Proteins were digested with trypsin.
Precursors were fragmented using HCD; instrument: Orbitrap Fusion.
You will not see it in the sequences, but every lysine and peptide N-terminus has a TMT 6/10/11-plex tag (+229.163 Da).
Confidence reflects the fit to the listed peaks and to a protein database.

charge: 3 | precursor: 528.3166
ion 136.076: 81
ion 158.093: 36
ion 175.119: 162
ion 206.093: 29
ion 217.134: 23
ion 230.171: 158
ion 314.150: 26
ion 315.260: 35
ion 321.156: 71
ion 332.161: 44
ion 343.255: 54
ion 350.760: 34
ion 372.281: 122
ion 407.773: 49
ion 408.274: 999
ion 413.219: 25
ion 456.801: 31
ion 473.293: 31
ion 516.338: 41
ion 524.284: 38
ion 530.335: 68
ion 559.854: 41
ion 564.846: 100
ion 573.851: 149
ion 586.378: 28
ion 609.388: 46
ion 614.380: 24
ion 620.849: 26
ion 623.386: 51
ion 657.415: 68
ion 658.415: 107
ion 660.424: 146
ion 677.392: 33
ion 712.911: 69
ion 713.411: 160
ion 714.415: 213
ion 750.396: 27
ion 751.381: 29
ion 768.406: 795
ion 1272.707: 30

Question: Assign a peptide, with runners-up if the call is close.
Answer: LKDPFSVYR (99%)

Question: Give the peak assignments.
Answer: 136.076 imm. Y, 158.093 y1-NH3, 175.119 y1, 230.171 tag ion, 314.150 int(PFS-H2O), 315.260 a1, 321.156 y2-NH3, 332.161 int(PFS), 343.255 b1, 350.760 b2^2+, 408.274 b3^2+, 456.801 b4^2+, 473.293 int(KD), 524.284 y4, 530.335 b5^2+, 564.846 b6-H2O^2+, 573.851 b6^2+, 614.380 b7-H2O^2+, 620.849 y8^2+, 623.386 b7^2+, 750.396 y6-H2O, 751.381 y6-NH3, 768.406 y6

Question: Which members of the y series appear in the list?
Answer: y1, y4, y6 and y8.

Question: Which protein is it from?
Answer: Succinate dehydrogenase [ubiquinone] iron-sulfur subunit, mitochondrial (SdhB, P21914), residues 243 to 251.

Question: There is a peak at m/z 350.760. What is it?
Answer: The peak at m/z 350.760 belongs to b2^2+, i.e. the first 2 residues (LK), charge 2+.